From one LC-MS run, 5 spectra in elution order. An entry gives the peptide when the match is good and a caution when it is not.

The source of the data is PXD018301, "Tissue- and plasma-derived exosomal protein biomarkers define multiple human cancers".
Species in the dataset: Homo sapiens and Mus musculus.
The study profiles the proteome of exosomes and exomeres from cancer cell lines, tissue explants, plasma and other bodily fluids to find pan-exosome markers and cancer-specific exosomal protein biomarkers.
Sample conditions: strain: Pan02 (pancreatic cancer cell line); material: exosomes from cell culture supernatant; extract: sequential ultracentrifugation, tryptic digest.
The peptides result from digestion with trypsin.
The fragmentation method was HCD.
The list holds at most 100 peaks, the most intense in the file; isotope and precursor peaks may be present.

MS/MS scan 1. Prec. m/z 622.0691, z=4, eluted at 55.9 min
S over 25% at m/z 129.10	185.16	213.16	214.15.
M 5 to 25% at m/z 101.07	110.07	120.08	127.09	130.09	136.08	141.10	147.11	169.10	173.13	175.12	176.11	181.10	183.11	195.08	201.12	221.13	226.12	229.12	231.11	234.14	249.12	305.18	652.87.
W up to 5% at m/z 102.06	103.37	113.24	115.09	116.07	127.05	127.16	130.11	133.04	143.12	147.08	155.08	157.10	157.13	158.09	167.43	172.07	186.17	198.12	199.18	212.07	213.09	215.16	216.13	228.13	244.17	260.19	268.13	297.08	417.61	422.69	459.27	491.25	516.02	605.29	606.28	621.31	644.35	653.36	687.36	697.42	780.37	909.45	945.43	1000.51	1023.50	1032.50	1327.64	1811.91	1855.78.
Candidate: LVINGGNGTVEDRKPSELN(deam)GEASK
Confidence in the match: medium
Peaks accounted for: a2 (185.16), b2 (213.16), y1-H2O (129.10), y1 (147.11), y2 (234.14), y1-NH3 (130.09), y3 (305.18), y5 (491.25), immonium E (102.06), y17++ (909.45), a2 13C (186.17), y10 (1032.50), y20++ (1023.50), y6 (606.28), y1-H2O 13C (130.11), y2-H2O (216.13)

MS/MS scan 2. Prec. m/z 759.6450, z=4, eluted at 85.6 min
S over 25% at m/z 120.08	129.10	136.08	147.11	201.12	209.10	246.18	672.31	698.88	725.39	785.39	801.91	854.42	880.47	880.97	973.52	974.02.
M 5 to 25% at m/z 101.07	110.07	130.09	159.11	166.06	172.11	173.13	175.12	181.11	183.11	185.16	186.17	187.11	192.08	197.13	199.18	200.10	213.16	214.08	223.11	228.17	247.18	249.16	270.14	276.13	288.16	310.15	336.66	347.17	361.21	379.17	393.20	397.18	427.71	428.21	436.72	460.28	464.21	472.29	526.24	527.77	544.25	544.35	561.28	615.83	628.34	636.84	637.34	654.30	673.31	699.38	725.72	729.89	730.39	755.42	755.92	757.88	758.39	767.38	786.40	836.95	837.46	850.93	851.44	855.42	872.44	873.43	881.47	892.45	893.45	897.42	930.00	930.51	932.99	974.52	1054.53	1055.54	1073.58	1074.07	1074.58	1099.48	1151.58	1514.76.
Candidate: AHTSFQISLSVSYIGSRPASNM(cam)AIVDVK
Confidence in the match: medium
Peaks accounted for: y2 (246.18), b2 (209.10), immonium Y (136.08), b6 (672.31), y24+++ (880.47), y1 (147.11), y1-H2O (129.10), immonium F (120.08), b8-H2O (854.42), y18-H2O++ 13C (974.02), b7 (785.39), y18-H2O++ (973.52), int(IS) (201.12), b25+++ (892.45), b3 (310.15), y4 (460.28), int(IS-CO) (173.13), int(SLS-H2O) (270.14), b8-H2O++ (427.71), y1-NH3 (130.09), b8 (872.44), b6 13C (673.31), int(IV-CO) (185.16), y20-H2O++ (1073.58), immonium Q (101.07), immonium H (110.07), y18-H2O++ 13C2 (974.52), int(SV-CO) (159.11), b10-H2O (1054.53), y20-H2O++ 13C (1074.07), y3++ (181.11), b5-H2O (526.24), b8++ (436.72), b7 13C (786.40), b5 (544.25), b8-H2O 13C (855.42), int(SV) (187.11), b6++ (336.66), b6-H2O (654.30), y3 (361.21), int(FQ) (276.13), y2-H2O (228.17), y2 13C (247.18), b10-H2O 13C (1055.54), b7-H2O (767.38), y20-H2O++ 13C2 (1074.58), int(IS-H2O) (183.11), y17++ (932.99), b10-H2O++ (527.77), int(IV) (213.16), b4-H2O (379.17), int(TSFQ) (464.21), b8-H2O++ 13C (428.21), b4 (397.18), int(SLS) (288.16), b8 13C (873.43), b7++ (393.20)

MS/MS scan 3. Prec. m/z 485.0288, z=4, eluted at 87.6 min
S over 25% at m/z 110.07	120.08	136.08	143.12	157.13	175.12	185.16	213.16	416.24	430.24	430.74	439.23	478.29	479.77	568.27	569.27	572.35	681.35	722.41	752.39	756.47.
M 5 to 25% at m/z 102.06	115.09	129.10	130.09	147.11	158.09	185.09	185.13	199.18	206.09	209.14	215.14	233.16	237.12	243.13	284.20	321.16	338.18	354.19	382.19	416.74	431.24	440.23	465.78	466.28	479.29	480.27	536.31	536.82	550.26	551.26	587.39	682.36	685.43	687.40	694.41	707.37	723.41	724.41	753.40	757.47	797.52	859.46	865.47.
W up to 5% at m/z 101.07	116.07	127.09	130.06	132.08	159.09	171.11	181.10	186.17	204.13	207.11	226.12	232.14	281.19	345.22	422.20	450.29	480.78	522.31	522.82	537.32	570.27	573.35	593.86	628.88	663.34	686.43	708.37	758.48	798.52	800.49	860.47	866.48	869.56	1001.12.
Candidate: ARIHPFHVLIALETYR as its M+1 isotope
Confidence in the match: high
Bond coverage: 11 of 15 | Protein: RNA-binding protein Ro60 (RO60, O08848) | Protein positions: 317-332 | Organism: Mus musculus
Peaks accounted for: immonium H (110.07), y4 (568.27), y3 (439.23), b7++ (430.24), y1 (175.12), b6 (722.41), int(VL-CO) (185.16), immonium Y (136.08), b4 (478.29), y6 (752.39), y5 (681.35), immonium F (120.08), int(IA-CO) (157.13), int(VL) (213.16), b8++ (479.77), b7++ 13C (430.74), y4 13C (569.27), y2 (338.18), b8++ 13C (480.27), y4-H2O (550.26), int(IA) (185.13), y5 13C (682.36), y2-NH3 (321.16), immonium E (102.06), b9++ (536.31), b6 13C (723.41), b4 13C (479.29), y3 13C (440.23), y6 13C (753.40), y1-NH3 (158.09), b9++ 13C (536.82), int(LE) (243.13), b7 (859.46), int(LE-CO) (215.14), a6 (694.41), y7 (865.47), b7++ 13C2 (431.24), y4-H2O 13C (551.26), int(HPF) (382.19), b7 13C (860.47), int(VL-CO) 13C (186.17), y4 13C2 (570.27), y5-H2O (663.34), b9++ 13C2 (537.32), b8++ 13C2 (480.78), y3-NH3 (422.20), a4 (450.29)

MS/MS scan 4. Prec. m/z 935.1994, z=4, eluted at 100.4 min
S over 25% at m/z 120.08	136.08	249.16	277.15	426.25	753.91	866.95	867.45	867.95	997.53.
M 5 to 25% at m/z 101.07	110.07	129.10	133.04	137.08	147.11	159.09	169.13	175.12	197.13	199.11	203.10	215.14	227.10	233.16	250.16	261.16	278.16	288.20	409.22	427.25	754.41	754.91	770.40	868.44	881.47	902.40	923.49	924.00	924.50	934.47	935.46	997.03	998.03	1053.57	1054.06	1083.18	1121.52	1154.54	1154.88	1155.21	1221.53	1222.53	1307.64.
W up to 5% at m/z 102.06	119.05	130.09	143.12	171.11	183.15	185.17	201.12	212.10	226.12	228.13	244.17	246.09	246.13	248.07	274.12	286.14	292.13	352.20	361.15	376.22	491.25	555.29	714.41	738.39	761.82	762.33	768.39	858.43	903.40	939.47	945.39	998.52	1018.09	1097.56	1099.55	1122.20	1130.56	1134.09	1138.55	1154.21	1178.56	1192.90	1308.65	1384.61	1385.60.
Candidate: YIVDADDRSGEYSC(cam)IFLPEPVGRSEINVEGPPR as its M+1 isotope
Confidence in the match: high
Bond coverage: 15 of 32 | Protein: Basigin (Bsg, P18572) | Protein positions: 190-222 | Organism: Mus musculus
Peaks accounted for: a2 (249.16), immonium Y (136.08), y16++ (866.95), y16++ 13C (867.45), b2 (277.15), y4 (426.25), y14++ (753.91), y16++ 13C2 (867.95), immonium F (120.08), y18++ 13C (997.53), y14++ 13C (754.41), y18++ (997.03), y18++ 13C2 (998.03), a2 13C (250.16), y17++ (923.49), int(PE-CO) (199.11), y31+++ 13C (1154.54), immonium C(cam) (133.04), int(PE) (227.10), b2 13C (278.16), y17++ 13C (924.00), b11 (1221.53), int(PV) (197.13), y31+++ 13C3 (1155.21), y17++ 13C2 (924.50), y19++ 13C (1054.06), y19++ (1053.57), y1 (175.12), immonium Y 13C (137.08), int(IF) (261.16), y4 13C (427.25), b11 13C (1222.53), y31+++ 13C2 (1154.88), int(IF-CO) (233.16), y4-NH3 (409.22), y14++ 13C2 (754.91), int(PV-CO) (169.13), y16-NH3++ (858.43), int(SC(cam)) (248.07), y3-NH3 (352.20), int(SC(cam)I) (361.15), b3 (376.22), y18++ 13C3 (998.52), int(IN) (228.13), y31+++ (1154.21), int(C(cam)I) (274.12), b12 (1384.61), y10 (1097.56), b4 (491.25), int(C(cam)I-CO) (246.13), y5 (555.29), immonium E (102.06), y7 (768.39), int(VDA) (286.14)

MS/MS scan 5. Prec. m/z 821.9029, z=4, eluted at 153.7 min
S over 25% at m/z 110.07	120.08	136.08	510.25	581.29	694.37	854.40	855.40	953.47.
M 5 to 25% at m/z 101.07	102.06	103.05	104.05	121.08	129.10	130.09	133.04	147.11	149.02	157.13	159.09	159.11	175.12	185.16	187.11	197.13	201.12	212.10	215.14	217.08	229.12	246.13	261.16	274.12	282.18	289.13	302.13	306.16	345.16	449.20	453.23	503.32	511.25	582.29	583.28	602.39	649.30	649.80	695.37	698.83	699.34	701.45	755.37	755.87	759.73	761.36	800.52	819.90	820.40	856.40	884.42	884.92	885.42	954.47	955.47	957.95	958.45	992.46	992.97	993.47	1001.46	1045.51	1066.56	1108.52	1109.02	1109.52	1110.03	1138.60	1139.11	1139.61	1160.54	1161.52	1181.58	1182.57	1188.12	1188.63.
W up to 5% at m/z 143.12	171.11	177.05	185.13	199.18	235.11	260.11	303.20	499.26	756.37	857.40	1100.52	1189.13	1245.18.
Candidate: NRVEFDNAVDHVLEEFSVDIVC(cam)LAGFMR as its M+3 isotope
Confidence in the match: high
Bond coverage: 21 of 27 | Protein: Trifunctional purine biosynthetic protein adenosine-3 (Gart, Q64737) | Protein positions: 870-897 | Organism: Mus musculus
Peaks accounted for: immonium F (120.08), y7 (854.40), y5 (581.29), y4 (510.25), y8 (953.47), y7 13C (855.40), y6 (694.37), immonium H (110.07), b19++ 13C (1109.02), y1 (175.12), b15++ (884.42), b15++ 13C (884.92), y8 13C (954.47), b19++ (1108.52), b19++ 13C2 (1109.52), y5 13C (582.29), int(VE-CO) (201.12), y4 13C (511.25), immonium C(cam) (133.04), b10 (1160.54), b11++ (649.30), b14++ 13C (820.40), int(C(cam)L-CO) (246.13), b17-H2O++ (992.46), y7 13C2 (856.40), y6 13C (695.37), b17-H2O++ 13C (992.97), int(SV) (187.11), b6 (761.36), y10 (1181.58), b19++ 13C3 (1110.03), y2 (306.16), immonium F 13C (121.08), int(SVD) (302.13), b11++ 13C (649.80), y9 (1066.56), y8 13C2 (955.47), b14++ (819.90), b12++ 13C (699.34), b12++ (698.83), b16++ (957.95), b15++ 13C2 (885.42), b13++ (755.37), immonium M (104.05), y3 (453.23), b17++ (1001.46), int(VE) (229.12), y2-NH3 (289.13), y10 13C (1182.57), int(FSVD) (449.20), immonium E (102.06), b17-H2O++ 13C2 (993.47), int(LA-CO) (157.13), int(SV-CO) (159.11), b16++ 13C (958.45), int(C(cam)L) (274.12), b13++ 13C (755.87), b9 (1045.51), int(C(cam)LA) (345.16), int(FS) (235.11), int(VC(cam)) (260.11), y7 13C3 (857.40), b4 (499.26), int(AV-CO) (143.12), int(AV) (171.11), int(LA) (185.13), b13++ 13C2 (756.37)